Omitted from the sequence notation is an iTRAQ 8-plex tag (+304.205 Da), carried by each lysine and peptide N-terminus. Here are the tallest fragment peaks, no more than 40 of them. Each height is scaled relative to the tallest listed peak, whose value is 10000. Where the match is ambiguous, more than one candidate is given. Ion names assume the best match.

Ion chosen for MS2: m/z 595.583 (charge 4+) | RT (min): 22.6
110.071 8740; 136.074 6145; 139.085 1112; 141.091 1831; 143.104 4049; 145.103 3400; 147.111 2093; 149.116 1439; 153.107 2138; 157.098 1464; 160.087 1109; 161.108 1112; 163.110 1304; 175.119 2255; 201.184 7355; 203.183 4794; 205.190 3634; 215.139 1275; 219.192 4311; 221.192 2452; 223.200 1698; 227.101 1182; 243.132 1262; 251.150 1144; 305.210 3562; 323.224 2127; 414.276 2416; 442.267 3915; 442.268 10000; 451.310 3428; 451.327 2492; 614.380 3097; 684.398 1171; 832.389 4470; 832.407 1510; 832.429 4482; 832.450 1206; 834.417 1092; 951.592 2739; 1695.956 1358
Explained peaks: 451.310 (y1), 614.380 (y2), 442.268 (b1), 684.398 (b3), 414.276 (a1), 110.071 (immonium H), 136.074 (immonium Y)
Rank 1: HLETEALRPEEGVYK (90%)
PTMs: only the fixed ones
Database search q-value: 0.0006
Organism: Felis catus
Precursor neutral mass: 2378.303 Da

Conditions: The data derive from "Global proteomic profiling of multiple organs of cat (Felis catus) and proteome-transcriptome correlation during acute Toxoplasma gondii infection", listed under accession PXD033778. Species of origin: Felis catus. Experimental condition: time: 7 days post-infection. Digested with trypsin. Data were collected on TripleTOF 5600.